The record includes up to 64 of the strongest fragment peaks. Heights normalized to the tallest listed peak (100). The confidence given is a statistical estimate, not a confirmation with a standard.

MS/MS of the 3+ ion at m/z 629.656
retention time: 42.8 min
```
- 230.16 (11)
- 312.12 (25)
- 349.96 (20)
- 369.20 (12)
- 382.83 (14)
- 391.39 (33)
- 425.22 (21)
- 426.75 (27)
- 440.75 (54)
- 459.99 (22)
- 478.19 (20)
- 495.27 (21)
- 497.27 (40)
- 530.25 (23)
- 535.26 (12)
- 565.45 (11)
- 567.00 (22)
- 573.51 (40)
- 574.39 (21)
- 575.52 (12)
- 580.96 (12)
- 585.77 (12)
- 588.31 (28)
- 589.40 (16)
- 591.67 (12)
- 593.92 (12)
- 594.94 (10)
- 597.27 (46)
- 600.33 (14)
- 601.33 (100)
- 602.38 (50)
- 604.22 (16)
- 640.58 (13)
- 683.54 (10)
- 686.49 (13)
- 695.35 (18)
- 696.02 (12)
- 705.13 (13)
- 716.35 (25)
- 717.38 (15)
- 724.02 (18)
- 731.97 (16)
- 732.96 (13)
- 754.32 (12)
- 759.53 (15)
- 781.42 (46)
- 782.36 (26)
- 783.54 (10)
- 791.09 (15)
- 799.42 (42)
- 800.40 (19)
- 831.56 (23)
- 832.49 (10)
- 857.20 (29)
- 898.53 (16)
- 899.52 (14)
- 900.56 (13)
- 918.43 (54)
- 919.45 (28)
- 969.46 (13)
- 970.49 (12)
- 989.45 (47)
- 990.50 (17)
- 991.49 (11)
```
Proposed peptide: (tmt)-EGNAPTVASDQYLHR
Probability correct: 0.99
PTMs: a TMT 6/10/11-plex tag on the N-terminus
Molecular formula: C78[13C]4H128N23[15N]O27
Backbone bonds with an ion: 10 of 14
Organism: Pelagomonas calceolata
Order taken from the database: E1-N3, P5-T6, S9-D10
Peak assignments:
ion	m/z
b(4)	601.33
b(7)-H2O++	440.75
y(7)	918.43
b(4) iso1	602.38
y(8)	989.45
b(6)-H2O	781.42
b(6)	799.42
b(14)++	857.20
y(7) iso1	919.45
y(4)	588.31
y(5)	716.35
y(2)	312.12
b(3)	530.25
y(7)++	459.99
y(8)++	495.27
y(3)	425.22
b(6) iso1	800.40
y(8) iso1	990.50
b(7)	898.53
b(12)++	731.97
y(5) iso1	717.38
b(8)	969.46

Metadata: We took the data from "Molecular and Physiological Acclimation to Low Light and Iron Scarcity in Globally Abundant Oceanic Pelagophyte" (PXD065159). Derived from Pelagomonas calceolata. Recorded for this sample: strain: CCMP1756; material: cells; medium: Aquil synthetic seawater; mixed conditions: iron replete, deplete and resupply at high and low light, day and night, plus pooled reference; fraction: 10. The digesting enzyme was trypsin. The instrument in this experiment was LTQ Orbitrap Velos; ions were fragmented by CID. The fragment scans are low resolution (about ±0.5 m/z).